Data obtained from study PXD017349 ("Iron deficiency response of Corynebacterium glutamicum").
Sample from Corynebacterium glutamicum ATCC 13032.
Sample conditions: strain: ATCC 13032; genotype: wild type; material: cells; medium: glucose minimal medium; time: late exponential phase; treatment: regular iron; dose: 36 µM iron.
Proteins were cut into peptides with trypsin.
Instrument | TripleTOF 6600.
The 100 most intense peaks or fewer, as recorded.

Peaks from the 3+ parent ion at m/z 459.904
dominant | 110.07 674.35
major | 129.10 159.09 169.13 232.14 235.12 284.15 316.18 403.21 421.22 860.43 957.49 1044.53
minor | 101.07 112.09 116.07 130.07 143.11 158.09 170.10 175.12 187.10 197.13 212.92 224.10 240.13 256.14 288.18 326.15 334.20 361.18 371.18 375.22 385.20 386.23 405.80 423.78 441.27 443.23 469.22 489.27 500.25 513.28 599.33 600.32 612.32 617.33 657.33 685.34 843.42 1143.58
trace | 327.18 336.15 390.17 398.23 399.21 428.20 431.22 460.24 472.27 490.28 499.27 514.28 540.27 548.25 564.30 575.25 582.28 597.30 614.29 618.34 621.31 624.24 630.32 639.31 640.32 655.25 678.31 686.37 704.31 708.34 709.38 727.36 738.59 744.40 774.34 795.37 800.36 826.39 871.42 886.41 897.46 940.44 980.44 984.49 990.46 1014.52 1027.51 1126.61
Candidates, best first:
* HPVSPWGQKEGR: very high
Modifications: none
Elemental formula: C61H92N20O17
Calculated monoisotopic mass: 1376.6949 Da
Backbone bonds with an ion: 10 of 11
Protein's organism: Corynebacterium glutamicum
Observed mass: 1376.690 Da
Residues the ladder does not order: H1-P2
Annotated peaks:
| m/z | ion |
|---|---|
| 175.12 | y1 |
| 232.14 | y2 |
| 361.18 | y3 |
| 489.27 | y4 |
| 617.33 | y5 |
| 674.35 | y6 |
| 860.43 | y7 |
| 957.49 | y8 |
| 1044.53 | y9 |
| 1143.58 | y10 |
| 235.12 | b2 |
| 421.22 | b4 |
| 158.09 | y1-NH3 |
| 599.33 | y5-H2O |
| 600.32 | y5-NH3 |
| 657.33 | y6-NH3 |
| 843.42 | y7-NH3 |
| 1027.51 | y9-NH3 |
| 612.32 | y11-NH3++ |
| 316.18 | b3-H2O |
| 403.21 | b4-H2O |
| 500.25 | b5-H2O |
| 871.42 | b8-H2O |
| 169.13 | int PV-CO |
| 197.13 | int PV |
| 428.20 | int SPWG |
| 469.22 | int PWGQ |
| 101.07 | Q immonium |
| 110.07 | H immonium |
| 159.09 | W immonium |
| 490.28 | y4 isotope |
| 618.34 | y5 isotope |